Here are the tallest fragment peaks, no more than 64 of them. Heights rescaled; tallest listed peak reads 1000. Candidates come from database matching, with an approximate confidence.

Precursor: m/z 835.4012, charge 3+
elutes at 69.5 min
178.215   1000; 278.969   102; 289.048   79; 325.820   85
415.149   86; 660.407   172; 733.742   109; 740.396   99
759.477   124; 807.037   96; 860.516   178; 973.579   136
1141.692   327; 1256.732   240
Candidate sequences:
1. DSETVDEDEEVDPALTVGTIK[GG]K (confidence 0.60)
Precursor neutral mass: 2503.182 Da
Fragment ions: 1141.692: y10, 1256.732: y11, 860.516: y7, 660.407: y5, 759.477: y6, 415.149: b4-H2O

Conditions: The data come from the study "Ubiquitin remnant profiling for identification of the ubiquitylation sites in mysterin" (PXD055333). In terms of species, the sample is from Homo sapiens. Sample conditions: strain: HEK293T; material: cells; genotype: mysterin RING finger mutant (H4014N) overexpression; extract: K-ε-GG ubiquitin remnant peptide enrichment. Digestion enzyme: trypsin. Which instrument and fragmentation? Orbitrap Fusion Lumos and HCD.